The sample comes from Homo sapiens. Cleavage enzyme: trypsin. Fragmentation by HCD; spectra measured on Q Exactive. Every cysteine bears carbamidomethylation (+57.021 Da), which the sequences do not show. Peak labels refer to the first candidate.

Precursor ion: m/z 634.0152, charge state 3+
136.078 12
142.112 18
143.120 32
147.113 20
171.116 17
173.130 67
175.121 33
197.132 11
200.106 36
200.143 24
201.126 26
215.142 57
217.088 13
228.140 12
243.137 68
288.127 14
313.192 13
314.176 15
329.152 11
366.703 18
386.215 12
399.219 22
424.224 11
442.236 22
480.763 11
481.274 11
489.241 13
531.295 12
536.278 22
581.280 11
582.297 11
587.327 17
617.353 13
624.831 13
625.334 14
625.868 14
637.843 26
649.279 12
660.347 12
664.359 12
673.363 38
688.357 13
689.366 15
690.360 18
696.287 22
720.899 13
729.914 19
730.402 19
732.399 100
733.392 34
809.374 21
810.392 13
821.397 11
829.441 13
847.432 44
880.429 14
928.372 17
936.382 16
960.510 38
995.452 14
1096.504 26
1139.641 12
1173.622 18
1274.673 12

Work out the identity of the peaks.
y6 = 732.399 | b2 = 243.137 | a2 = 215.142 | y7 = 847.432 | y8 = 960.510 | y13++ = 673.363 | y3++ = 200.106 | y1 = 175.121 | y12++ = 637.843 | b4 = 442.236 | y4 = 536.278 | y3 = 399.219 | y14++ = 729.914 | y11 = 1173.622 | y6++ = 366.703 | y11++ = 587.327 | b3 = 314.176 | y14-H2O++ = 720.899 | int(AQI) = 313.192 | y16++ = 829.441 | y12 = 1274.673 | y13-H2O++ = 664.359 | int(EAQ) = 329.152 | y8++ = 480.763 | int(PV) = 197.132 | b4-H2O = 424.224

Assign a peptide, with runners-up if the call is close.
LEAQIATGGVIDPVHSHR
Match confidence: near certain

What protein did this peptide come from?
Plectin (PLEC, Q15149), residues 2943 to 2960; number of other genes with the same peptide: 1.